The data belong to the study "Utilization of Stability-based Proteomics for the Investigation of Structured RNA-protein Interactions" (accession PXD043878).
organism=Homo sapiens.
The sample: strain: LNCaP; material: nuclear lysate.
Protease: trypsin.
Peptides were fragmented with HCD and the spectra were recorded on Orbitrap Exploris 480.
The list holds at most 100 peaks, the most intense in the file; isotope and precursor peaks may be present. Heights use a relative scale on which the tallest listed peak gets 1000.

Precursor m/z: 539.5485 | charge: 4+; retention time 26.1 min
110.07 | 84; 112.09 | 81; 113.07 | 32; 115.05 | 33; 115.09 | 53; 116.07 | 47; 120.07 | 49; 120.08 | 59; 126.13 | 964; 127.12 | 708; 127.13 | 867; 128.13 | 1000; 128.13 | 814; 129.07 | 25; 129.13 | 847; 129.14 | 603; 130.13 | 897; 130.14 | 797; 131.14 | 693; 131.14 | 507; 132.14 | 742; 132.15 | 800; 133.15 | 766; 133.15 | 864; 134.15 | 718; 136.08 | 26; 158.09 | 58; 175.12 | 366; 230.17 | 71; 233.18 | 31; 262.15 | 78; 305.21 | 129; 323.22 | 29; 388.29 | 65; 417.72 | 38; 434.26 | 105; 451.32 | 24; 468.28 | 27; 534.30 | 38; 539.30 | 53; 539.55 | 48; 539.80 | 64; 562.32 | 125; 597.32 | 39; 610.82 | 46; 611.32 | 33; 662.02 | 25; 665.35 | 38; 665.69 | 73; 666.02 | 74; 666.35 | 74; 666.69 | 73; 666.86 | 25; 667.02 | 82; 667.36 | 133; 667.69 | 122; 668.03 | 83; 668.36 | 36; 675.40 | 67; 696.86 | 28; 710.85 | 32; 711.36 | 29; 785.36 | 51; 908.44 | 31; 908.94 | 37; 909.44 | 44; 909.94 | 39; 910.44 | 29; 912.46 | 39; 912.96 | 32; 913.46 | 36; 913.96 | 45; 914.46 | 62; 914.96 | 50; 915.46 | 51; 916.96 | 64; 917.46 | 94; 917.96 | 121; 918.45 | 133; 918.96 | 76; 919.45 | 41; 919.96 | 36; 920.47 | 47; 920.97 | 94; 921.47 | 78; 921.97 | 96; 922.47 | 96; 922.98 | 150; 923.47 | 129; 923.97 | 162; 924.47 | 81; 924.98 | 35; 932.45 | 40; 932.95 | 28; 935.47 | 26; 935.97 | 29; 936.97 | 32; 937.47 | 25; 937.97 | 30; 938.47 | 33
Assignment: [TMTpro]-EQLMREEAEQK[TMTpro]R
ID confidence: 0.99
Chemical formula: C78[13C]14H157N23[15N]4O29S; Calculated mass: 2154.1712 Da; Error: -2.9 ppm; Intensity explained: 77%; Backbone bonds with an ion: 7 of 11; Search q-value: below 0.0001; Order not shown by the fragments: M4-R5, A8-E9, Q10-K11
Ions assigned:
y1	175.12
y5^2	468.28
y7^2	597.32
b1	434.26
b2	562.32
b3	675.40
b7^2	610.82
b9^2	710.85
y1-17	158.09
precursor^4	539.55
immonium R-17	112.09
intact tag	305.21
tag reporter	126.13
tag reporter	127.12
tag reporter	127.13
tag reporter	128.13
tag reporter	128.13
tag reporter	129.13
tag reporter	129.14
tag reporter	130.13
tag reporter	130.14
tag reporter	131.14
tag reporter	131.14
tag reporter	132.14
tag reporter	132.15
tag reporter	133.15
tag reporter	133.15
tag reporter	134.15
precursor^4 13C	539.80
b7^2 13C	611.32
b9^2 13C	711.36